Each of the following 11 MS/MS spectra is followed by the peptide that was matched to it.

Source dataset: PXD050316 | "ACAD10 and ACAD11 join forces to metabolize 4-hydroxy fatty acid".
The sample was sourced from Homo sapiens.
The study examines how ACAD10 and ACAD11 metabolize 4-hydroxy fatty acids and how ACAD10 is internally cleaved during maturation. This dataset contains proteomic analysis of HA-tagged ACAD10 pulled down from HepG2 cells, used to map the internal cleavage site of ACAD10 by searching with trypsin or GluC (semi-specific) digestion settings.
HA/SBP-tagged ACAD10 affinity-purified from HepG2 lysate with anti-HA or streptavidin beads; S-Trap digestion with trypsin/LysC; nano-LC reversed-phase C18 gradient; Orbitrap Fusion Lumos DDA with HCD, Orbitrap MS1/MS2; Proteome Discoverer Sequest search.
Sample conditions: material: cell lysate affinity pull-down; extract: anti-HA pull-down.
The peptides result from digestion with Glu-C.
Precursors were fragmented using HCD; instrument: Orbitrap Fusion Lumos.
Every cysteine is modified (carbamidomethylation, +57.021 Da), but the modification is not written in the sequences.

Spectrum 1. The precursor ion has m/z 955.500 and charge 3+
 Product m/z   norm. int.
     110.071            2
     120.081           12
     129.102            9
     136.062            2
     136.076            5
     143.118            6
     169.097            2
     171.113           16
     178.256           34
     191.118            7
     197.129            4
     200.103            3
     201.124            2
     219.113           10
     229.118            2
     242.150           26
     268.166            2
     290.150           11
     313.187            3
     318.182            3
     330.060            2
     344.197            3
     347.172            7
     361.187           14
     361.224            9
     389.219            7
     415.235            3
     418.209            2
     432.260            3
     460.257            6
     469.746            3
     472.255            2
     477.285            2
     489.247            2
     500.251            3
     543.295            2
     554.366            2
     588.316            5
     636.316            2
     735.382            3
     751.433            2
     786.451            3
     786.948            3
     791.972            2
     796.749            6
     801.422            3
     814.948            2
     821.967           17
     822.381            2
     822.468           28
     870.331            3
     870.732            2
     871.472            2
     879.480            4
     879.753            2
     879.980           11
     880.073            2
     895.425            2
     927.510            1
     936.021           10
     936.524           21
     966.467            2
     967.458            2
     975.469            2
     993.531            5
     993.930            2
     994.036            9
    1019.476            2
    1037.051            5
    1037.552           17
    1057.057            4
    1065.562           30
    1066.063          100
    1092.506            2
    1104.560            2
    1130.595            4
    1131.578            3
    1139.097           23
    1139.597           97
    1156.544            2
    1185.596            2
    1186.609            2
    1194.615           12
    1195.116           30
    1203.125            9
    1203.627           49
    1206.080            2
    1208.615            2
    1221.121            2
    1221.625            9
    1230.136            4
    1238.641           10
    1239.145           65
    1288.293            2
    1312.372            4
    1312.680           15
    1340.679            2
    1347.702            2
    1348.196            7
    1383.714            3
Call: VAAFAQFGSDLDAATQQLLSRGVRLTE
Probability: 90%
Runners-up: none
Fragment annotation: y14++ 786.451, y15++ +A 821.967, y16++ +D 879.480, y17++ +L 936.021, y18++ +D 993.531, y19++ +S 1037.051, y20++ +G 1065.562, y21++ +F 1139.097, y22++ +Q 1203.125, y23++ +A 1238.641, y25++ +AF 1347.702, b2+ +VA 171.113, b3+ +A 242.150, b4+ +F 389.219, b5+ +A 460.257, b6+ +Q 588.316, b7+ +F 735.382, y17-NH3++ 927.510, y20-NH3++ 1057.057, y22-NH3++ 1194.615, y23-NH3++ 1230.136, a2+ 143.118, a4+ 361.224, a5+ 432.260, int AAF 290.150, int FAQ 347.172, int AAFA 361.187, int AFAQ 418.209, immonium F 120.081, y14++ isotope 786.948, y15++ isotope 822.468, y17++ isotope 936.524, y18++ isotope 994.036, y22-NH3++ isotope 1195.116

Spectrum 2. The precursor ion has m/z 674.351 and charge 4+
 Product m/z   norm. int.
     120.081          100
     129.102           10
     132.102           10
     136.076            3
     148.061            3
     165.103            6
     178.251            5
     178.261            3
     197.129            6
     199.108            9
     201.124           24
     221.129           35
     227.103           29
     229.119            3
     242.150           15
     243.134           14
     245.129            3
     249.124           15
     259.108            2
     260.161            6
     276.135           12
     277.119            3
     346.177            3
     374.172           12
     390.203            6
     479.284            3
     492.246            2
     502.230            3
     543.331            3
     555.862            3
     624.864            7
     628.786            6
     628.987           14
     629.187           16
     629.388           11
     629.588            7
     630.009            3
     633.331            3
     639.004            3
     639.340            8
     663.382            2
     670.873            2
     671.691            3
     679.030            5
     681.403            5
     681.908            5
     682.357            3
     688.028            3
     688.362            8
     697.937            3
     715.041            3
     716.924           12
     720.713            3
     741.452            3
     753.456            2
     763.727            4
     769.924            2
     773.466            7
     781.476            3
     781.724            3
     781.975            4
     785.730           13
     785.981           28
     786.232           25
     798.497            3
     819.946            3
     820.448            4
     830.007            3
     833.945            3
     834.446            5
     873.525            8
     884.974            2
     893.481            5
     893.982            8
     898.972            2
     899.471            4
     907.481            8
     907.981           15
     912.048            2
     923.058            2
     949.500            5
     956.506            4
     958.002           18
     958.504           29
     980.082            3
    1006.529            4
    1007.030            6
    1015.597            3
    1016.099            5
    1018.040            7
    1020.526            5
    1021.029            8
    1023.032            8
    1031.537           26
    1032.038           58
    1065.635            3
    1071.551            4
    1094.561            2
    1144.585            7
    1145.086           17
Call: TFSGVYKKLTGKDVNFEFPEFQL
Probability: 99%
Runners-up: none
Fragment annotation: y1+ +L 132.102, y2+ +Q 260.161, y5+ +PEF 633.331, y16++ 956.506, b2+ +TF 249.124, b5+ +SGV 492.246, b15++ 819.946, b16++ +F 893.481, b17++ +E 958.002, b17+++ 639.004, b18++ +F 1031.537, b18+++ 688.028, b20++ +PE 1144.585, y2-H2O+ 242.150, y2-NH3+ 243.134, y3-NH3+ 390.203, b16-NH3++ 884.974, b18-NH3++ 1023.032, b19-NH3++ 1071.551, a2+ 221.129, int EFP 374.172, int PEFQ 502.230, immonium F 120.081, immonium Y 136.076, b18+++ isotope 688.362, b15++ isotope 820.448, b16++ isotope 893.982, b17++ isotope 958.504, b18++ isotope 1032.038, b20++ isotope 1145.086

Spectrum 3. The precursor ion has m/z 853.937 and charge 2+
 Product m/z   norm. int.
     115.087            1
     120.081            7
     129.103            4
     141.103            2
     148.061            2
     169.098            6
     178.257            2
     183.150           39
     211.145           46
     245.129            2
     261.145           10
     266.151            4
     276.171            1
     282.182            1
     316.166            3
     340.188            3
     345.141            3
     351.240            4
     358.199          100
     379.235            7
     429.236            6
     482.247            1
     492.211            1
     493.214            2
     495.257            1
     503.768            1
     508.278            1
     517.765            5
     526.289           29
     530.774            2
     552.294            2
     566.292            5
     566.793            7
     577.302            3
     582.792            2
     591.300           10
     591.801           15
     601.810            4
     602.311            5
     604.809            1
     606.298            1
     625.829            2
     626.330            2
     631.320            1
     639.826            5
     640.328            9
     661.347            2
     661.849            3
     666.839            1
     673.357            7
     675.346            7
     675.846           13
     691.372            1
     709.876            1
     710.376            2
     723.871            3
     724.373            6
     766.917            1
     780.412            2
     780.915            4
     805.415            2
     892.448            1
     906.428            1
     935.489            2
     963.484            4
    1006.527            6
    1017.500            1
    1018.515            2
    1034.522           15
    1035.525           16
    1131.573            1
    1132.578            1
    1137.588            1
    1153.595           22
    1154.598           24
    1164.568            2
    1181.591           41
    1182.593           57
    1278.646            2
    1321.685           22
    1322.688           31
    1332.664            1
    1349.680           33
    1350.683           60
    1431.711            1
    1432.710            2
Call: FKCRVNSAAFPAPIE
Probability: 99%
Runners-up: none
Fragment annotation: y1+ +E 148.061, y2+ +I 261.145, y3+ +P 358.199, y4+ +A 429.236, y5+ +P 526.289, y6+ +F 673.357, y13+ 1431.711, b2+ +FK 276.171, b5+ +CRV 691.372, b6+ +N 805.415, b7+ +S 892.448, b8+ +A 963.484, b8++ 482.247, b9+ +A 1034.522, b9++ 517.765, b10+ +F 1181.591, b10++ 591.300, b11+ +P 1278.646, b11++ 639.826, b12+ +A 1349.680, b12++ 675.346, b13++ +P 723.871, b14++ +I 780.412, y3-H2O+ 340.188, y5-H2O+ 508.278, b9-NH3+ 1017.500, b10-NH3+ 1164.568, b10-NH3++ 582.792, b12-NH3+ 1332.664, a8+ 935.489, a9+ 1006.527, a10+ 1153.595, a12+ 1321.685, int PAP 266.151, int API 282.182, int AFP 316.166, int PAPI 379.235, immonium F 120.081, b9+ isotope 1035.525, a10+ isotope 1154.598, b10+ isotope 1182.593, a12+ isotope 1322.688

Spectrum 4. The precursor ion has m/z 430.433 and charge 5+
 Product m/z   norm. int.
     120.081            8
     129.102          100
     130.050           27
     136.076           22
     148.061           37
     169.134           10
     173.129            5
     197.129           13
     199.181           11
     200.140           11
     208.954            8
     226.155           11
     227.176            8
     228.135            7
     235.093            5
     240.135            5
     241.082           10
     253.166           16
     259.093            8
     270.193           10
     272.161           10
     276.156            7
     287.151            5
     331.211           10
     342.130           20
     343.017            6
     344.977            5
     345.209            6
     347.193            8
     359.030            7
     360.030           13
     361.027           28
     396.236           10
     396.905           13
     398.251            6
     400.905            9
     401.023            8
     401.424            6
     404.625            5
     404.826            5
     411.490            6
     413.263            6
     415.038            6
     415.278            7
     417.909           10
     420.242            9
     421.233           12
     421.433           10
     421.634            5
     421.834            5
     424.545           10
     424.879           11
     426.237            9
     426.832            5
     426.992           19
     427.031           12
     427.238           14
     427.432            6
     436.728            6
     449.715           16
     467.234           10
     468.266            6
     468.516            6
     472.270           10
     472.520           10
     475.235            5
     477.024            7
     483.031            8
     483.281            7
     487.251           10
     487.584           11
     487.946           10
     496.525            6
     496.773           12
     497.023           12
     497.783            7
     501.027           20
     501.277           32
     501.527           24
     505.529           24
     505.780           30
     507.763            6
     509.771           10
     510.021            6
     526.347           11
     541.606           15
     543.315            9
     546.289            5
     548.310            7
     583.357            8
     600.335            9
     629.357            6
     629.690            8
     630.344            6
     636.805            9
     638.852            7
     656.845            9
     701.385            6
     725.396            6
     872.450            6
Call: LRQKYNVRSMPIRKDDE
Probability: 99%
Runners-up: none
Fragment annotation: y1+ +E 148.061, y7+ 872.450, y7++ 436.728, y12+++ 487.251, y13+++ +Y 541.606, b2+ +LR 270.193, b3+ +Q 398.251, b4+ +K 526.347, b5++ +Y 345.209, b10++ 638.852, b10+++ 426.237, b15+++ 629.357, y1-H2O+ 130.050, b2-NH3+ 253.166, b10-NH3++ 630.344, precursor-H2O^5 426.832, precursor-NH3^5 427.031, int RQK 413.263, int PIRKDD 725.396, immonium Y 136.076, y12+++ isotope 487.584, b15+++ isotope 629.690

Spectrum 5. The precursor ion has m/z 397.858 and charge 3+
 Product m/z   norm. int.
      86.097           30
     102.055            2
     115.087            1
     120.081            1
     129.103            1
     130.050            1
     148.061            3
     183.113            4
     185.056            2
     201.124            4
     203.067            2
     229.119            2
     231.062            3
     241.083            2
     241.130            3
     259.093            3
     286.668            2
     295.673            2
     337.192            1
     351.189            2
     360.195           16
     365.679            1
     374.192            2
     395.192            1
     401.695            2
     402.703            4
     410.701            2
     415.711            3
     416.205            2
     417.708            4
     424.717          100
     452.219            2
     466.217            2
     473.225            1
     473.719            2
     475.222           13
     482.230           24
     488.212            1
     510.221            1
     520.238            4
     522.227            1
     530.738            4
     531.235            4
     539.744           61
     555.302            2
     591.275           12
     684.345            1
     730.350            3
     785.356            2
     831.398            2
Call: LDDTRASREE
Probability: 99%
Runners-up: none
Fragment annotation: y1+ +E 148.061, y4+ +SRE 520.238, y5+ +A 591.275, y6++ +R 374.192, y7++ +T 424.717, y8++ +D 482.230, y9++ +D 539.744, b2+ +LD 229.119, y1-H2O+ 130.050, y2-H2O+ 259.093, y6-NH3+ 730.350, y6-NH3++ 365.679, y7-NH3+ 831.398, y7-H2O++ 415.711, y7-NH3++ 416.205, y8-H2O++ 473.225, y8-NH3++ 473.719, y9-H2O++ 530.738, y9-NH3++ 531.235, a2+ 201.124, int DD-CO 203.067, int DD 231.062, int DDTR 488.212, immonium L/I 86.097, immonium E 102.055

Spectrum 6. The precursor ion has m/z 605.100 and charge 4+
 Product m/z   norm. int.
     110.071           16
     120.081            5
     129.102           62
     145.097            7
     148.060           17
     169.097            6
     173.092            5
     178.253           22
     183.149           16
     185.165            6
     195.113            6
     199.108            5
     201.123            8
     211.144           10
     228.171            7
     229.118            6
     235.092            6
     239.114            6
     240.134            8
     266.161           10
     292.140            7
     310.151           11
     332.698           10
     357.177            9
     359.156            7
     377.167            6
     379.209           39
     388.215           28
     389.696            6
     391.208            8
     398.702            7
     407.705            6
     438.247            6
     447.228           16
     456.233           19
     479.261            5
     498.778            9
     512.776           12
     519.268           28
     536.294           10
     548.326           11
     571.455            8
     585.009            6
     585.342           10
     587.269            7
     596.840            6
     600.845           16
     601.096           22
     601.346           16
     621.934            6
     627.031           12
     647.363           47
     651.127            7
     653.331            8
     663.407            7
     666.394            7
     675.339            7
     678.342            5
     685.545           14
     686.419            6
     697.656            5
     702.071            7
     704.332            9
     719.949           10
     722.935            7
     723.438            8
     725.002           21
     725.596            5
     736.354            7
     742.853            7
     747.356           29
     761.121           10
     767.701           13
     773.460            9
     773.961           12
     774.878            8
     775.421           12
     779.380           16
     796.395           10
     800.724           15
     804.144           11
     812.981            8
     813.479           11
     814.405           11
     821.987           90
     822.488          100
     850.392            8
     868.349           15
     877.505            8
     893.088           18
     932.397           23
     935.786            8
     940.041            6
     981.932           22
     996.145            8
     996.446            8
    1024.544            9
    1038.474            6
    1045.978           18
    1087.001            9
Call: RAYQKQPTIFQNKKRVLLGE
Probability: 90%
Runners-up: none
Fragment annotation: y1+ +E 148.060, y6+ 686.419, y11++ 666.394, y12++ +I 722.935, y13++ +T 773.460, y14++ +P 821.987, y14+++ 548.326, b3+ +RAY 391.208, b4+ +Q 519.268, b5+ +K 647.363, b6+ +Q 775.421, b6++ 388.215, y14-H2O++ 812.981, y14-NH3++ 813.479, y15-NH3++ 877.505, b6-H2O++ 379.209, precursor-NH3++++ 600.845, immonium F 120.081, precursor-NH3++++ isotope 601.096, precursor-NH3++++ 2nd isotope 601.346, y12++ isotope 723.438, y13++ isotope 773.961, y14++ isotope 822.488

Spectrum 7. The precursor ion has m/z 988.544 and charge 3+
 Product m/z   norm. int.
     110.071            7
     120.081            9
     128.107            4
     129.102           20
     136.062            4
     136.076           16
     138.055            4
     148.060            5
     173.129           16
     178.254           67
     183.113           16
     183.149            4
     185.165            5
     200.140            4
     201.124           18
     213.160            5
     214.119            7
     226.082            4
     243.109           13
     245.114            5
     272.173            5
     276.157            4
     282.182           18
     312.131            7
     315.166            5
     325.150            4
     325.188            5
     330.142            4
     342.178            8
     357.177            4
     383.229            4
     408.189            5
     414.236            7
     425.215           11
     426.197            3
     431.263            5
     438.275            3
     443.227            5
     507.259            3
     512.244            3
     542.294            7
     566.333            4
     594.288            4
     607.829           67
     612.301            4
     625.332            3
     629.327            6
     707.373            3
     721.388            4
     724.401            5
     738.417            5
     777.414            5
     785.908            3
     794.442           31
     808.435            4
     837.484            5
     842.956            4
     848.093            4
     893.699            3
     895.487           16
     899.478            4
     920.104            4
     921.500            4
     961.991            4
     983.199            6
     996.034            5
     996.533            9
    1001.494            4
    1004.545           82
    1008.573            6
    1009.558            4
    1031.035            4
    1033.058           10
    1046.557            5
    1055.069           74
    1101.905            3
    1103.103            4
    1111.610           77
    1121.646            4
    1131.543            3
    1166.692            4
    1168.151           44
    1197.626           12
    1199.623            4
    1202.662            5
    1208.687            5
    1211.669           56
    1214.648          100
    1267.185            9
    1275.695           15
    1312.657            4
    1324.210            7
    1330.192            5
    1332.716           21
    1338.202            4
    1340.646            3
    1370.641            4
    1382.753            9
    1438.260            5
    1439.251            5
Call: VTVNQSLLTPLNLQIDPSIQRVRTEE
Probability: 90%
Runners-up: none
Fragment annotation: y1+ +E 148.060, y10+ 1214.648, y10++ 607.829, y13++ +QID 785.908, y15++ +NL 899.478, y17++ +PL 1004.545, y18++ +T 1055.069, y19++ +L 1111.610, y20++ +L 1168.151, y21++ +S 1211.669, y22++ +Q 1275.695, y23++ +N 1332.716, b2+ +VT 201.124, b4+ +VN 414.236, b5+ +Q 542.294, b6+ +S 629.327, y10-NH3+ 1197.626, y11-NH3+ 1312.657, y17-NH3++ 996.034, y18-NH3++ 1046.557, y19-NH3++ 1103.103, y21-H2O++ 1202.662, y22-NH3++ 1267.185, y23-NH3++ 1324.210, b2-H2O+ 183.113, b3-H2O+ 282.182, b6-NH3+ 612.301, b7-H2O+ 724.401, b8-H2O+ 837.484, a2+ 173.129, int VN 214.119, int NQ 243.109, int NQS-H2O 312.131, int TVN 315.166, int PLN 325.188, int NQS 330.142, int VNQ 342.178, int QID 357.177, int TVNQ 443.227, int PLNLQ 566.333, y17-NH3++ isotope 996.533

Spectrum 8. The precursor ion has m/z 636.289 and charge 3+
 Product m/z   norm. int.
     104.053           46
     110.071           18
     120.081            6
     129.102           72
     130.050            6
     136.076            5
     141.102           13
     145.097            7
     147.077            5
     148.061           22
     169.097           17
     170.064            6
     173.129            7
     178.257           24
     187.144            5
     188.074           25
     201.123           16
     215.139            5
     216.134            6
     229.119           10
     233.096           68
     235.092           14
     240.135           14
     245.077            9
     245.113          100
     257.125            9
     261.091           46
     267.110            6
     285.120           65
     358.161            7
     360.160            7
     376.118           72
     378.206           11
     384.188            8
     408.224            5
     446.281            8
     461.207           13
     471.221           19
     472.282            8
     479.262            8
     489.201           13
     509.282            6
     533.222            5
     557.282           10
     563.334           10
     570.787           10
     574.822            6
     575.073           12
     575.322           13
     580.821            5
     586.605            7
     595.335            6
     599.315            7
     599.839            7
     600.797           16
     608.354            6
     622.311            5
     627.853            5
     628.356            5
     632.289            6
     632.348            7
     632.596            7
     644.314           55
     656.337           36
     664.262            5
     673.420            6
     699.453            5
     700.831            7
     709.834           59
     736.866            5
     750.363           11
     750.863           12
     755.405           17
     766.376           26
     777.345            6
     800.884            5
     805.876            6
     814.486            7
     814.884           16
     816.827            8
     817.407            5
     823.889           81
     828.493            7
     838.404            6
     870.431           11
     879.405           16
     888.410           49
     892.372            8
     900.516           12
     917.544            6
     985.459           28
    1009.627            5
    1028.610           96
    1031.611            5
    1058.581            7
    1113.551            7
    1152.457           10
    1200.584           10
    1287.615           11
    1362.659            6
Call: MEDLMSSKDDVGKSVHE
Probability: 99%
Runners-up: none
Fragment annotation: y1+ +E 148.061, y2+ +H 285.120, y3+ +V 384.188, y4+ +S 471.221, y5+ +K 599.315, y6+ +G 656.337, y7+ +V 755.405, y7++ 378.206, y8+ +D 870.431, y9+ +D 985.459, y10+ +K 1113.551, y10++ 557.282, y11+ +S 1200.584, y11++ 600.797, y12+ +S 1287.615, y12++ 644.314, y13++ +M 709.834, y14++ +L 766.376, y15++ +D 823.889, y16++ +E 888.410, b2+ +ME 261.091, b3+ +D 376.118, b4+ +L 489.201, b10+ 1152.457, y1-H2O+ 130.050, y2-H2O+ 267.110, y13-H2O++ 700.831, y15-H2O++ 814.884, y16-H2O++ 879.405, a2+ 233.096, a4+ 461.207, int DL-CO 201.123, int SK 216.134, int DL 229.119, int ED 245.077, int EDL 358.161, int DLM 360.160, immonium M 104.053, immonium H 110.071

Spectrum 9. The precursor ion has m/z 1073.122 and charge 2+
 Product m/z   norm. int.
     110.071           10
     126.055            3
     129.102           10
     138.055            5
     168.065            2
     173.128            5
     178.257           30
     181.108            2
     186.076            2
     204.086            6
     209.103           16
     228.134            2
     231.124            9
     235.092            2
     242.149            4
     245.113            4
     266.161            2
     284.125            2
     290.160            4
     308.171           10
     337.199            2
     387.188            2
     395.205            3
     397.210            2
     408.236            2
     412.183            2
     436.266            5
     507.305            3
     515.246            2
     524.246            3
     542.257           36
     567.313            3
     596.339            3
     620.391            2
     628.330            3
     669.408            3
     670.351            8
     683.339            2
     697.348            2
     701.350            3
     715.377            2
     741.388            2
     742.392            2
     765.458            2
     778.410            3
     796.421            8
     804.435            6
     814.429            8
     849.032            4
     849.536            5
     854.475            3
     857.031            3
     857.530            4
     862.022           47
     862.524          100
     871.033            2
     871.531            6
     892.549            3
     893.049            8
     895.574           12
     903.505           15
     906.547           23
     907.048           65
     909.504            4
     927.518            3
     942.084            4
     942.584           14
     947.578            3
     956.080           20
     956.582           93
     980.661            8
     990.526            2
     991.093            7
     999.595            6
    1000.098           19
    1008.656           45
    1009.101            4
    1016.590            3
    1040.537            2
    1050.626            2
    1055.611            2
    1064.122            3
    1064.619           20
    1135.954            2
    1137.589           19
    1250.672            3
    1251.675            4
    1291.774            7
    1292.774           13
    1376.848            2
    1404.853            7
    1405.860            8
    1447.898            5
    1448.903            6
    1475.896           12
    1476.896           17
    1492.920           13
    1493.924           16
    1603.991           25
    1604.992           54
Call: IQTAVRLLLPGELAKHAVSE
Probability: 99%
Runners-up: none
Fragment annotation: y2+ +SE 235.092, y5+ +HAV 542.257, y6+ +K 670.351, y7+ +A 741.388, y8+ +L 854.475, y10+ +GE 1040.537, y11+ +P 1137.589, y12+ +L 1250.672, y19++ 1016.590, b2+ +IQ 242.149, b6+ 669.408, b8+ +LL 895.574, b9+ +L 1008.656, b12+ +PGE 1291.774, b13+ +L 1404.853, b14+ +A 1475.896, b15+ +K 1603.991, b16++ +H 871.033, b17++ +A 906.547, b18++ +V 956.080, b19++ +S 999.595, y4-H2O+ 387.188, y5-H2O+ 524.246, b4-NH3+ 397.210, b7-NH3+ 765.458, b16-H2O++ 862.022, b16-NH3++ 862.524, b19-NH3++ 991.093, a9+ 980.661, a14+ 1447.898, precursor-H2O++ 1064.122, precursor-NH3++ 1064.619, int HA-CO 181.108, int HA 209.103, int KH 266.161, int PGE 284.125, int HAV 308.171, int AKH 337.199, int HAVS 395.205, int AKHA 408.236, int KHAV 436.266, int PGELAK 596.339, immonium H 110.071, y12+ isotope 1251.675, b13+ isotope 1405.860, a14+ isotope 1448.903, b14+ isotope 1476.896

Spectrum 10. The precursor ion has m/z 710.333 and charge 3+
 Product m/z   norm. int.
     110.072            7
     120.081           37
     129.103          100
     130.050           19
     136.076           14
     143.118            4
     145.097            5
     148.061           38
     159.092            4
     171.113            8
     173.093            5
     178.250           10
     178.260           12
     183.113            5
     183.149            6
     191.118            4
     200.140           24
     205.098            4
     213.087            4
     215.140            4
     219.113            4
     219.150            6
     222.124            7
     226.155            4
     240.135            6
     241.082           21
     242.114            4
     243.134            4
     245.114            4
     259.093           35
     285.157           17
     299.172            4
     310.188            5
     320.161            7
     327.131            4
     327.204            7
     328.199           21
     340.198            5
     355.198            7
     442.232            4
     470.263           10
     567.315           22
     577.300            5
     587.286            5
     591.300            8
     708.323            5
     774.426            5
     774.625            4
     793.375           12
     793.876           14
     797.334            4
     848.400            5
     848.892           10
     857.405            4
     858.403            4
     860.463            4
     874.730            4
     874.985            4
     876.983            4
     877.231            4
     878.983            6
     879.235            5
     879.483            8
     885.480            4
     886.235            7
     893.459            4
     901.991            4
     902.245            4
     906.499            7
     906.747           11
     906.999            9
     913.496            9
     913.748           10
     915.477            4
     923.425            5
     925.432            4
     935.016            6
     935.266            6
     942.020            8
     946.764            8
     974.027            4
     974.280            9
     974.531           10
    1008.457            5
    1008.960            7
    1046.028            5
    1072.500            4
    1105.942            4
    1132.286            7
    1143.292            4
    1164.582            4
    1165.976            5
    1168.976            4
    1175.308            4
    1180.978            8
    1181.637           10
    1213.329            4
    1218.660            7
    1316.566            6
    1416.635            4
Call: LGNMQGLVEDFKNKYEDE
Probability: 98%
Runners-up: none
Fragment annotation: y1+ +E 148.061, y6+ 797.334, y7+ +K 925.432, y8+ +F 1072.500, y10+ +ED 1316.566, y11++ +V 708.323, y13++ +GL 793.375, y14++ +Q 857.405, y17++ +GNM 1008.457, b2+ +LG 171.113, b3+ +N 285.157, y1-H2O+ 130.050, y14-H2O++ 848.400, y14-NH3++ 848.892, a2+ 143.118, int QGL 299.172, immonium F 120.081, immonium Y 136.076, y13++ isotope 793.876, y17++ isotope 1008.960

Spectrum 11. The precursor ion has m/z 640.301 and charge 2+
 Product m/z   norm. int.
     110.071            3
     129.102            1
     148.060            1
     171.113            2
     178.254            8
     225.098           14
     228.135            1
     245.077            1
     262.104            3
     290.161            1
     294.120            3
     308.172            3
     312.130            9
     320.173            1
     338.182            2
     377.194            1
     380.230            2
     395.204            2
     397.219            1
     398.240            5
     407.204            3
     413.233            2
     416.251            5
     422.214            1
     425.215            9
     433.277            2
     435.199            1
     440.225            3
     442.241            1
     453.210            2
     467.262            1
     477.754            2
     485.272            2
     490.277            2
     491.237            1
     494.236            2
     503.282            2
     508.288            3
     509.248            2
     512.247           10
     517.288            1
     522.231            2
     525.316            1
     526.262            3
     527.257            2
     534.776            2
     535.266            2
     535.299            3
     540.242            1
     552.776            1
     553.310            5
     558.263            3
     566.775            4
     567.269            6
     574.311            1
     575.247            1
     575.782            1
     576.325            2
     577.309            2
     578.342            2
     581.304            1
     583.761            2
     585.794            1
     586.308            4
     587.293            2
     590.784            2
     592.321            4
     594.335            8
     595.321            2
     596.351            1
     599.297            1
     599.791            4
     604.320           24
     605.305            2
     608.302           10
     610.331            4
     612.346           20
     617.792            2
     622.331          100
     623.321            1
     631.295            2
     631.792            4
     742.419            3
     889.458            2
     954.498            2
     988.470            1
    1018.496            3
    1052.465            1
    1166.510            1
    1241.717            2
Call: INKRTEM[Oxidation]ENE
Probability: 90%
Runners-up: none
Fragment annotation: y1+ +E 148.060, y2+ +N 262.104, y8+ 1052.465, y9+ +N 1166.510, y9++ 583.761, b2+ +IN 228.135, b6+ 742.419, b7+ +M[Oxidation] 889.458, b8+ +E 1018.496, b9++ +N 566.775, y2-NH3+ 245.077, y8-CH4SO+ 988.470, y9-NH3++ 575.247, b5-NH3+ 596.351, b8-CH4SO+ 954.498, b9-NH3++ 558.263, precursor-CH4SO++ 608.302, precursor-H2O++ 631.295, precursor-NH3++ 631.792